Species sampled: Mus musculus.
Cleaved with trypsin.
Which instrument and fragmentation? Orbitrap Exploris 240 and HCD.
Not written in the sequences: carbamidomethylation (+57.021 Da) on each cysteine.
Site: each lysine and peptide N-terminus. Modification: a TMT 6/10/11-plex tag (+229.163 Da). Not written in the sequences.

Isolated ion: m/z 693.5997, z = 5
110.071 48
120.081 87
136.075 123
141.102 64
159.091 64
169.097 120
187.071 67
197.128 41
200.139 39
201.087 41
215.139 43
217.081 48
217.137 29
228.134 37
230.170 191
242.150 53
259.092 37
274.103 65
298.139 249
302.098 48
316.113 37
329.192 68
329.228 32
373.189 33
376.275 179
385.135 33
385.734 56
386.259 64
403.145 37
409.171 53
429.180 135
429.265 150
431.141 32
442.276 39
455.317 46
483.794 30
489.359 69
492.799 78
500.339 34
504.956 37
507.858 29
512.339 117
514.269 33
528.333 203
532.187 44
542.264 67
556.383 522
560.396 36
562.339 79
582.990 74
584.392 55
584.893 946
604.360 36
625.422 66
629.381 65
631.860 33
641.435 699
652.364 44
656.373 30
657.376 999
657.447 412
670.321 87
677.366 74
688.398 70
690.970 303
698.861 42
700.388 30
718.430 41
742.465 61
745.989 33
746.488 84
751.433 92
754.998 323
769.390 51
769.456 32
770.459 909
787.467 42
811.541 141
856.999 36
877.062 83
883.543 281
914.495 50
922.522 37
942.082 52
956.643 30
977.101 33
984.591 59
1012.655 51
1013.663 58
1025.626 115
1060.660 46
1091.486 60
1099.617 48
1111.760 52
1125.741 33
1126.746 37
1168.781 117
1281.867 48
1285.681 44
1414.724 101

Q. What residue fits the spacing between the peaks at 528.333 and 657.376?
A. Gap 129.043: glutamate (E), residue mass 129.043.

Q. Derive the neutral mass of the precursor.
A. First m/z − 1.00728, then × 5: 3462.962 Da.

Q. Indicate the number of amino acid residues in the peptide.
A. It has 26 residues.

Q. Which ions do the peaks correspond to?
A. y1+ (376.275), y2+ (489.359), y3+ (560.396), y4+ (657.447), y4++ (329.228), y5++ (507.858), y6+ (1111.760), y6++ (556.383), y7+ (1168.781), y7++ (584.893), y8+ (1281.867), y8++ (641.435), y9++ (690.970), y10++ (754.998), y11++ (811.541), y12++ (877.062), y14++ (977.101), y15++ (1025.626), b2+ (429.265), b3+ (528.333), b4+ (657.376), b5+ (770.459), b6+ (883.543), b7+ (984.591), b8+ (1099.617), b10+ (1285.681), b11+ (1414.724), y10-NH3++ (746.488), a3+ (500.339), a4+ (629.381), a5+ (742.465), int(PA-CO) (141.102), int(PA) (169.097), int(GE) (187.071), int(IT-H2O) (197.128), int(QV-CO) (200.139), int(AE) (201.087), int(IT) (215.139), int(TD) (217.081), int(QV) (228.134), int(IQ) (242.150), int(EE) (259.092), int(TDG) (274.103), int(EPA) (298.139), int(DGE) (302.098), int(GEE) (316.113), int(MIQ) (373.189), int(TDGE) (403.145), int(PAEM) (429.180), int(DGEE) (431.141), int(PK) (455.317), int(GPK) (512.339), int(PAEMI) (542.264), int(LGPK) (625.422), int(PAEMIQ) (670.321), whole tag (230.170)

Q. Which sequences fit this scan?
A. AQVEIITDGEEPAEMIQVLGPKPALK (99%)

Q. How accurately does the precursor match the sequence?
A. By calculation the m/z is 693.5996, which means an error of +0.1 ppm.